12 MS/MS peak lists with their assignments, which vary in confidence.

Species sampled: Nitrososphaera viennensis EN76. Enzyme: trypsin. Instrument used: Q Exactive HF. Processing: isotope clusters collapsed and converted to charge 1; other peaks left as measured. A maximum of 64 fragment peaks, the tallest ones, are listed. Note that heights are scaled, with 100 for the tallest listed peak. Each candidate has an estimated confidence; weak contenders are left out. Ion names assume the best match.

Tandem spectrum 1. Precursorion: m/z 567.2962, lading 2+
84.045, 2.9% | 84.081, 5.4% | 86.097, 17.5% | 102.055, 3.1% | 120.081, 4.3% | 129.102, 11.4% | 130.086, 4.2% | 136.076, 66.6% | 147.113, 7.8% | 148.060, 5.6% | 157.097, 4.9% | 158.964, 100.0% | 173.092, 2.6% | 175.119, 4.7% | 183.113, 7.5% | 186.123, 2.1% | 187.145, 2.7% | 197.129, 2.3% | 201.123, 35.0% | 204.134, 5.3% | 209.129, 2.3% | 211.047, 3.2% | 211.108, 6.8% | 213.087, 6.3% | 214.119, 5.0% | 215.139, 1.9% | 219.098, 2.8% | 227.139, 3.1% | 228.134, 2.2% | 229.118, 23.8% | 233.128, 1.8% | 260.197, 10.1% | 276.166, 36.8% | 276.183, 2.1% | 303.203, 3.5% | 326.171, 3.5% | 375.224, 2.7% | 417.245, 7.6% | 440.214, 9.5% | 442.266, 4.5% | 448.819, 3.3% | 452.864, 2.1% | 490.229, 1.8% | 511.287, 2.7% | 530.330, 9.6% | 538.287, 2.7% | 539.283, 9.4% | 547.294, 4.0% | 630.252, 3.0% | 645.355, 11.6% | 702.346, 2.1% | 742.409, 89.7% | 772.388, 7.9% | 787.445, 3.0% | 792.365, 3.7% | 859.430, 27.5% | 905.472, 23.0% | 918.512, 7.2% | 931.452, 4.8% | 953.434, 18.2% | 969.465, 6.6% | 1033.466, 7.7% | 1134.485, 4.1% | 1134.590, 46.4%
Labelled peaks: 147.113 is y1, 204.134 is y2, 303.203 is y3, 417.245 is y4, 530.330 is y5, 645.355 is y6, 742.409 is y7, 905.472 is y8, 229.118 is b2, 129.102 is y1-H2O, 130.086 is y1-NH3, 186.123 is y2-H2O, 211.108 is b2-H2O, 969.465 is b9-H2O, 102.055 is a1, 201.123 is a2, 157.097 is VG internal, 213.087 is PD internal, 214.119 is NV internal, 228.134 is IN internal, 326.171 is PDI internal, 440.214 is PDIN internal, 539.283 is PDINV internal, 84.045 is immonium E-H2O, 84.081 is immonium K-NH3, 86.097 is immonium L/I, 136.076 is immonium Y
Sequence: EVYPDINVGK
Confidence in the match: 99%
Modifications: none
Calculated mass: 1132.5764 Da
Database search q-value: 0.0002
Species: Nitrososphaera viennensis

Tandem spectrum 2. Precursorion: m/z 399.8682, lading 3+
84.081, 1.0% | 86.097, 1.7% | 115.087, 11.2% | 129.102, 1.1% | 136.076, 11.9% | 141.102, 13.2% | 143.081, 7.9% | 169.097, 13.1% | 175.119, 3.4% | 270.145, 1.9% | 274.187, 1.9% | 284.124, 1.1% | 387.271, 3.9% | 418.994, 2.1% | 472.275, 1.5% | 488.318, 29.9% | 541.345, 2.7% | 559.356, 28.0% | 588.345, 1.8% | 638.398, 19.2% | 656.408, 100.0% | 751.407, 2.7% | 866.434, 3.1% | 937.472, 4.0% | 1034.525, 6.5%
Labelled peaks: 588.345 is y5, 751.407 is y6, 866.434 is y7, 937.472 is y8, 1034.525 is y9, 129.102 is y1-H2O, 84.081 is immonium K-NH3, 136.076 is immonium Y
Sequence: YPADYADRVK
Confidence in the match: 90%
Modifications: none
Calculated mass: 1196.5826 Da
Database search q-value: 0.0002
Species: Nitrososphaera viennensis

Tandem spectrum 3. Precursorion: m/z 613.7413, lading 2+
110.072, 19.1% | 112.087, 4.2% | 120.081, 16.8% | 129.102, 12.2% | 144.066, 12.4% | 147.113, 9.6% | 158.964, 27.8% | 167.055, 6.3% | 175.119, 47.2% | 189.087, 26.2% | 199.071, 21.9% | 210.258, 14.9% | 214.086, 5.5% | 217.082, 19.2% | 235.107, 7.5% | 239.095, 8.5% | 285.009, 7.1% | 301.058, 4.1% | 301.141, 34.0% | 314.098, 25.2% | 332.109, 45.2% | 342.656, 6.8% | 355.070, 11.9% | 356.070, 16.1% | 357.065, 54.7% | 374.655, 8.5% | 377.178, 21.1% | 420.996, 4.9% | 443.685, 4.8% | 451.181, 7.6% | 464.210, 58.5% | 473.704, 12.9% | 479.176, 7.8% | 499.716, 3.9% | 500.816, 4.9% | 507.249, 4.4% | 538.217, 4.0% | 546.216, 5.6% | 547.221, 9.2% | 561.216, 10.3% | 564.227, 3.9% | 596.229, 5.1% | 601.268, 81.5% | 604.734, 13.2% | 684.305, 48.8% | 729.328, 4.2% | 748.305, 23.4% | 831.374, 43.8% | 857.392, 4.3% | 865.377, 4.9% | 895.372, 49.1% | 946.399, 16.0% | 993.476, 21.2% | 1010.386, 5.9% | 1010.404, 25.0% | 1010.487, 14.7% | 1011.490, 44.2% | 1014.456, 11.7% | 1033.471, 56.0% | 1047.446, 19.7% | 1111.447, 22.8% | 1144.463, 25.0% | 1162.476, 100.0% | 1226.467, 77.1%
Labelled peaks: 175.119 is y1, 377.178 is y3, 464.210 is y4, 601.268 is y5, 301.141 is y5^2+, 748.305 is y6, 374.655 is y6^2+, 895.372 is y7, 1010.404 is y8, 1111.447 is y9, 217.082 is b2, 332.109 is b3, 479.176 is b4, 684.305 is y6-CH4SO, 342.656 is y6-CH4SO^2+, 831.374 is y7-CH4SO, 946.399 is y8-CH4SO, 1047.446 is y9-CH4SO, 547.221 is y9-H2O^2+, 199.071 is b2-H2O, 314.098 is b3-H2O, 189.087 is a2, 451.181 is a4, 604.734 is prec-H2O^2+, 1226.467 is prec, 110.072 is immonium H, 112.087 is immonium R-NH3, 120.081 is immonium F
Sequence: DTDFM(ox)HSSDR
Confidence in the match: 99%
Modifications: oxidation on M5
Calculated mass: 1225.4670 Da
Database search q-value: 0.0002
Species: Nitrososphaera viennensis

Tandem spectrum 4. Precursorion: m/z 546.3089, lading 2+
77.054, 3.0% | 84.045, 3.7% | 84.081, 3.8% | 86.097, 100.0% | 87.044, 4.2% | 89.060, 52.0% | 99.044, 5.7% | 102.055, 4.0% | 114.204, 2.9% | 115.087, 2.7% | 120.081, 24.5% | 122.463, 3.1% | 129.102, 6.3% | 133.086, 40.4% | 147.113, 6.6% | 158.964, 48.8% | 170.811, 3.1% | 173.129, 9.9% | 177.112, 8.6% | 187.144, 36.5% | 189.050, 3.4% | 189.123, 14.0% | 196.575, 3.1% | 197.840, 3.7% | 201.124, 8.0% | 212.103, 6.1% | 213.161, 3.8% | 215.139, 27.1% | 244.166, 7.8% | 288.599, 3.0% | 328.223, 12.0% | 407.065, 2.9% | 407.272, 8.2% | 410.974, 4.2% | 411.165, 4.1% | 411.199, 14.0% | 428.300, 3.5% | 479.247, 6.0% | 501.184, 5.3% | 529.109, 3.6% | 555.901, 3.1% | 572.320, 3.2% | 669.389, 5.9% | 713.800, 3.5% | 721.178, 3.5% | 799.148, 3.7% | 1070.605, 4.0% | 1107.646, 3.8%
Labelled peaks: 189.123 is y2, 215.139 is b2, 328.223 is b3, 669.389 is b7, 187.144 is a2, 173.129 is SL-CO internal, 201.124 is SL internal, 213.161 is IV internal, 86.097 is immonium L/I, 120.081 is immonium F
Sequence: TIIVANGFSLG
Confidence in the match: 90%
Modifications: none
Calculated mass: 1090.6023 Da
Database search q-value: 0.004
Species: Nitrososphaera viennensis

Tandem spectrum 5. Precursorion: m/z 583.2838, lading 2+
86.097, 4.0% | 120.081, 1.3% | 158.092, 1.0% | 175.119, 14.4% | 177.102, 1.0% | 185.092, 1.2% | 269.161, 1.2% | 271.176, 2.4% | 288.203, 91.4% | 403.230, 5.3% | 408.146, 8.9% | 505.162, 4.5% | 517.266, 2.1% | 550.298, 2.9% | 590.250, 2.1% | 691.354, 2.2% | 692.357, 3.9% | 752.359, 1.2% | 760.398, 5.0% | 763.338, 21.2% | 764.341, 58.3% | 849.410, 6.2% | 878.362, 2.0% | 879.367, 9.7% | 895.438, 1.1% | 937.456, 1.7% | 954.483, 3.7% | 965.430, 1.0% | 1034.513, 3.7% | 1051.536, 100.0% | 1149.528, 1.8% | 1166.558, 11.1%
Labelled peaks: 175.119 is y1, 288.203 is y2, 517.266 is y4, 937.456 is y8, 1051.536 is y10, 878.362 is b9, 158.092 is y1-NH3, 271.176 is y2-NH3, 849.410 is y7-NH3, 86.097 is immonium L/I, 120.081 is immonium F
Sequence: NGGATFTDNLR
Confidence in the match: 60%
Next best: NGGATFTNDLR (prob. 25%)
These differ by one swap of neighbours.

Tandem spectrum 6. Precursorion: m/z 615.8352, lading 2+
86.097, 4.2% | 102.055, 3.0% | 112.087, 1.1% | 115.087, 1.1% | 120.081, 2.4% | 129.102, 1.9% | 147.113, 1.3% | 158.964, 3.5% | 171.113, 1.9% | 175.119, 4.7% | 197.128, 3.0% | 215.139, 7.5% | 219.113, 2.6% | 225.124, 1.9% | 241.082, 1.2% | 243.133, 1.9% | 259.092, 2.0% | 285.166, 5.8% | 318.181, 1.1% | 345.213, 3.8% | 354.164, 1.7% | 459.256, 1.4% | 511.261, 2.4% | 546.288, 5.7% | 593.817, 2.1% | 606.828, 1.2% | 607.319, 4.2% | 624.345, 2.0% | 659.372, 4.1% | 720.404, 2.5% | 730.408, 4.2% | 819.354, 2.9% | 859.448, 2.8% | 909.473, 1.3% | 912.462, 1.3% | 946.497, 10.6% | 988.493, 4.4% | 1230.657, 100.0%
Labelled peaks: 175.119 is y1, 607.319 is y5, 720.404 is y6, 946.497 is y8, 285.166 is b3, 511.261 is b5, 624.345 is b6, 909.473 is b9, 606.828 is prec-H2O^2+, 1230.657 is prec, 86.097 is immonium L/I, 102.055 is immonium E, 112.087 is immonium R-NH3, 120.081 is immonium F
Sequence: AGRPEIPSTFR
Confidence in the match: 99%
Modifications: none
Calculated mass: 1229.6517 Da
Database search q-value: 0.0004
Species: Nitrososphaera viennensis

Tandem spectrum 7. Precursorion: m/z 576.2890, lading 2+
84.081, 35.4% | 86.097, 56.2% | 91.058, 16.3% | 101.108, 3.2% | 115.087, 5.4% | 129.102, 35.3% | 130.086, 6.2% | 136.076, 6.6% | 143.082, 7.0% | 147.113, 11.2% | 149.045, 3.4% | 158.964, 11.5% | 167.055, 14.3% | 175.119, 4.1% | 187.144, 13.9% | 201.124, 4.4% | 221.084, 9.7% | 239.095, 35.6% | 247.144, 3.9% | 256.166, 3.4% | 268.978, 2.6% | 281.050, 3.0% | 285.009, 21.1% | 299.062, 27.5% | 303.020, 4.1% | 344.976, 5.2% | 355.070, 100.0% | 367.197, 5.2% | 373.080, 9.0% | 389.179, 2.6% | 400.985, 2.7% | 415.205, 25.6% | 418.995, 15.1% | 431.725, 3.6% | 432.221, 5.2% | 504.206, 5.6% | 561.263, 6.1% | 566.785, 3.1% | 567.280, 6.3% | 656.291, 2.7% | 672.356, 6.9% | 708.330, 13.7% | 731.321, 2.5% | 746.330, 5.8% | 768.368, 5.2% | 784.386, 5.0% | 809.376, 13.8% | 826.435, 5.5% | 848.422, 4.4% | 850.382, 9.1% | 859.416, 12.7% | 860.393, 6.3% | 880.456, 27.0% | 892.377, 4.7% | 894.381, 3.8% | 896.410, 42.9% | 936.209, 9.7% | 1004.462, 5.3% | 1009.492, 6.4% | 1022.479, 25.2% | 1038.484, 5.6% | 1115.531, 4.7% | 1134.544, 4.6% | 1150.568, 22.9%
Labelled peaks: 175.119 is y1, 432.221 is y3, 561.263 is y4, 708.330 is y5, 809.376 is y6, 896.410 is y7, 1009.492 is y8, 143.082 is b2, 256.166 is b3, 848.422 is b8, 115.087 is a2, 567.280 is prec-H2O^2+, 86.097 is immonium L/I
Sequence: AAISTFEQER
Confidence in the match: 99%
Modifications: none
Calculated mass: 1150.5619 Da
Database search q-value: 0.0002
Species: Nitrososphaera viennensis

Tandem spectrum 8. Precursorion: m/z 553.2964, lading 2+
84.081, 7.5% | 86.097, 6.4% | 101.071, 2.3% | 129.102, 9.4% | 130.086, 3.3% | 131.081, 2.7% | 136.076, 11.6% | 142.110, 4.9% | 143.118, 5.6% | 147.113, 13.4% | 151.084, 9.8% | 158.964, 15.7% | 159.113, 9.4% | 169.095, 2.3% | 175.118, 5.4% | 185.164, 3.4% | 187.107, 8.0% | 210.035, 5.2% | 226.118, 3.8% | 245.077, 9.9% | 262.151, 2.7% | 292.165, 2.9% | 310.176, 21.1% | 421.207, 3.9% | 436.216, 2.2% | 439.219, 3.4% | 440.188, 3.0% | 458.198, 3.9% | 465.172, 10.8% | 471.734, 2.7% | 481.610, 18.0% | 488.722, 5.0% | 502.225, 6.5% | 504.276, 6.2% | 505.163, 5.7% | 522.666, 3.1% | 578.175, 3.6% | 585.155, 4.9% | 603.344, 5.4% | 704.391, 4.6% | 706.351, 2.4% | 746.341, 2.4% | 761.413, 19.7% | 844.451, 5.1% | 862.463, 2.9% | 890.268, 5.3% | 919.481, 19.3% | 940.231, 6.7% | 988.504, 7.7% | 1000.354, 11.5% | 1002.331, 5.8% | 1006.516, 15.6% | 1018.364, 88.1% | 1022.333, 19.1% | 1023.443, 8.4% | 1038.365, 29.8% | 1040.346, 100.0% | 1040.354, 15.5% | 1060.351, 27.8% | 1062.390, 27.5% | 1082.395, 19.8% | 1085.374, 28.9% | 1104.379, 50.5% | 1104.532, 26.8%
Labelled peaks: 175.118 is y1, 262.151 is y2, 504.276 is y4, 603.344 is y5, 704.391 is y6, 761.413 is y7, 862.463 is y8, 919.481 is y9, 1006.516 is y10, 187.107 is b2, 988.504 is y10-H2O, 169.095 is b2-H2O, 226.118 is b3-H2O, 159.113 is a2, 86.097 is immonium L/I
Sequence: VSGTGTVEISR
Confidence in the match: 99%
Modifications: none
Calculated mass: 1104.5775 Da
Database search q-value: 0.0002
Species: Nitrososphaera viennensis

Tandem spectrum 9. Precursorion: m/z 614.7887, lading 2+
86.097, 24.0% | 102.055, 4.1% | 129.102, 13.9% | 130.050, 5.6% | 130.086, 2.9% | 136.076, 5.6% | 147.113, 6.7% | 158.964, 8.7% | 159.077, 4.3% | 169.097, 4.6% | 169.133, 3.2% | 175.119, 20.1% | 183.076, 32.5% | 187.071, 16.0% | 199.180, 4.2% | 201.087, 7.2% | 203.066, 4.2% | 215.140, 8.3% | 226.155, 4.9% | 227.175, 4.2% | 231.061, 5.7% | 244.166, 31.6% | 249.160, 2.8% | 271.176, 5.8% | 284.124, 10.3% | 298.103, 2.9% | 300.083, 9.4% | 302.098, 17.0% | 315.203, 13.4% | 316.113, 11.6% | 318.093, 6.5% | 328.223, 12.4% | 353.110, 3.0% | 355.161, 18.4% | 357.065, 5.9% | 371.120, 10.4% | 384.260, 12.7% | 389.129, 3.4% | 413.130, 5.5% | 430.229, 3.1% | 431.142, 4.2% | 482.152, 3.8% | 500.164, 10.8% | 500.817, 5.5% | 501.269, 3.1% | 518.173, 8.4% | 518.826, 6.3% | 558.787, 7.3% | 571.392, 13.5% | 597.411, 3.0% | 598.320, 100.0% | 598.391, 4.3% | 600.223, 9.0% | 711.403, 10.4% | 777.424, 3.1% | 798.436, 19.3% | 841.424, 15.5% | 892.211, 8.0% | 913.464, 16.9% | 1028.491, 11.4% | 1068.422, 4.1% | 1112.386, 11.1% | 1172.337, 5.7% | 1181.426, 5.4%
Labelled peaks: 147.113 is y1, 244.166 is y2, 315.203 is y3, 430.229 is y4, 501.269 is y5, 598.320 is y6, 711.403 is y7, 798.436 is y8, 913.464 is y9, 1028.491 is y10, 130.050 is b1, 201.087 is b2, 316.113 is b3, 431.142 is b4, 518.173 is b5, 129.102 is y1-H2O, 130.086 is y1-NH3, 226.155 is y2-H2O, 183.076 is b2-H2O, 298.103 is b3-H2O, 413.130 is b4-H2O, 500.164 is b5-H2O, 102.055 is a1, 159.077 is AD-CO internal, 169.097 is PA internal, 187.071 is AD internal, 203.066 is DS internal, 231.061 is DD internal, 284.124 is PAD internal, 300.083 is DDS-H2O internal, 302.098 is ADD internal, 318.093 is DDS internal, 355.161 is PADA internal, 389.129 is ADDS internal, 86.097 is immonium L/I
Sequence: (ac)-SADDSLPADAPK
Confidence in the match: 99%
Modifications: acetylation on the N-terminus
Calculated mass: 1227.5619 Da
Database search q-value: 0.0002
Species: Nitrososphaera viennensis

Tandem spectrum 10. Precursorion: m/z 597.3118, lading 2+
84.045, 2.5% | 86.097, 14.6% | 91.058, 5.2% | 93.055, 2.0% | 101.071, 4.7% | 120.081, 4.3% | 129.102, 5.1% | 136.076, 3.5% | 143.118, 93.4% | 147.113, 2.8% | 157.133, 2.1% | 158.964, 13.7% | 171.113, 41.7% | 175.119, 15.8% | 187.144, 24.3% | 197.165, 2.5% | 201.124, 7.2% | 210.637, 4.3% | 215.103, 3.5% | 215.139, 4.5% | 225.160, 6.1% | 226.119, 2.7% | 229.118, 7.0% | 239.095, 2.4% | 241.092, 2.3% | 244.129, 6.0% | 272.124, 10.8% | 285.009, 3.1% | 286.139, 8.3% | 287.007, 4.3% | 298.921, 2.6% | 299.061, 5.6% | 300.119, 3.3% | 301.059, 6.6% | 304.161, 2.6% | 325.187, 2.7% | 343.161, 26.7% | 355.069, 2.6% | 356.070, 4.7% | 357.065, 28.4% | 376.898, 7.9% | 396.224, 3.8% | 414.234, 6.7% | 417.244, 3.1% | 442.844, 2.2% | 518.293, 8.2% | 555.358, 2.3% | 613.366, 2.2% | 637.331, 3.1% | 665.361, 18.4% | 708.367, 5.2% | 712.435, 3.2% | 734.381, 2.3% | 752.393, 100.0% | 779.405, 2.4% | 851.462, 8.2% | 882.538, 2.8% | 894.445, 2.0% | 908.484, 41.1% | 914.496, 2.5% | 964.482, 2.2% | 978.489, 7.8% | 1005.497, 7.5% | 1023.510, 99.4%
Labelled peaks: 175.119 is y1, 304.161 is y2, 417.244 is y3, 518.293 is y4, 665.361 is y5, 752.393 is y6, 851.462 is y7, 908.484 is y8, 1023.510 is y9, 171.113 is b2, 286.139 is b3, 343.161 is b4, 734.381 is y6-H2O, 1005.497 is y9-H2O, 143.118 is a2, 187.144 is TL-CO internal, 215.103 is VD internal, 215.139 is TL internal, 226.119 is GVS-H2O internal, 244.129 is GVS internal, 272.124 is VDG internal, 84.045 is immonium E-H2O, 86.097 is immonium L/I, 120.081 is immonium F
Sequence: AVDGVSFTLER
Confidence in the match: 99%
Modifications: none
Calculated mass: 1192.6088 Da
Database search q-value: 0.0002
Species: Nitrososphaera viennensis

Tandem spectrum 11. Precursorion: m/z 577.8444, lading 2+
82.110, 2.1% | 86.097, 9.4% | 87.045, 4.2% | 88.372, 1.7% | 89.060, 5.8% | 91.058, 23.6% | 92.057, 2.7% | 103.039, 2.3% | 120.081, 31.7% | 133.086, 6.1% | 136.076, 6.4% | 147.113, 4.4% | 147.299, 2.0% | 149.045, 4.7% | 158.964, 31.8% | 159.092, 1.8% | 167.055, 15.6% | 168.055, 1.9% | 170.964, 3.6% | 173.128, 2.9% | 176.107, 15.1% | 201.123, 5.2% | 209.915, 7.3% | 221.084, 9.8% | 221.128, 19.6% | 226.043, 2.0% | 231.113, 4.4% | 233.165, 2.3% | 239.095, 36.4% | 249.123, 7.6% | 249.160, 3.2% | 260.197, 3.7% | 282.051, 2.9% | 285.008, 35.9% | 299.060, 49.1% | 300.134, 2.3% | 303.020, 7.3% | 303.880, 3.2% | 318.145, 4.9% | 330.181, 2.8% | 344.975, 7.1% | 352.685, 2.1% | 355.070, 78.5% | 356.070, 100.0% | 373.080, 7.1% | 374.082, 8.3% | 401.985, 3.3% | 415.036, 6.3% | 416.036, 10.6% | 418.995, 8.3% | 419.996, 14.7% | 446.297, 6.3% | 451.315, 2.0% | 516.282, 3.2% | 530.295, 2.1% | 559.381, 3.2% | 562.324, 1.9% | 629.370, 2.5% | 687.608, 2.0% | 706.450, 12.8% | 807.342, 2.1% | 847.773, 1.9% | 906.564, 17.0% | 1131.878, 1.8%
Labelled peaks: 147.113 is y1, 260.197 is y2, 446.297 is y4, 559.381 is y5, 706.450 is y6, 906.564 is y8, 249.123 is b2, 231.113 is b2-H2O, 318.145 is b3-H2O, 221.128 is a2, 86.097 is immonium L/I, 120.081 is immonium F
Sequence: FTSLFLSVLK
Confidence in the match: 99%
Modifications: none
Calculated mass: 1153.6747 Da
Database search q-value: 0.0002
Species: Nitrososphaera viennensis

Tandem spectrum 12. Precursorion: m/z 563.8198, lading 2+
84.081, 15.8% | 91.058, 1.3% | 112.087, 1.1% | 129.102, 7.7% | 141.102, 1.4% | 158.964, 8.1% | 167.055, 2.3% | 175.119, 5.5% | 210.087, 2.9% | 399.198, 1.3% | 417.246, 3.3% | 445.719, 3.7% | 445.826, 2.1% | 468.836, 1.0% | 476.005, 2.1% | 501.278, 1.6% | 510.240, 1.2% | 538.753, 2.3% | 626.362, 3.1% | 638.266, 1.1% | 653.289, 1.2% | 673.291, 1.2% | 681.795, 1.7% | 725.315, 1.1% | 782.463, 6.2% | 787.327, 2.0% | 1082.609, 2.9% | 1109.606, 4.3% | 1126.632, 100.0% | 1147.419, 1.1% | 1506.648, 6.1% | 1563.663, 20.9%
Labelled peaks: 175.119 is y1, 626.362 is y6, 782.463 is y7, 501.278 is b4, 399.198 is y4-NH3, 1126.632 is prec, 84.081 is immonium K-NH3, 112.087 is immonium R-NH3
Sequence: TKDRPIPSGR
Confidence in the match: 90%
Modifications: none
Calculated mass: 1125.6255 Da
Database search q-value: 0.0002
Species: Nitrososphaera viennensis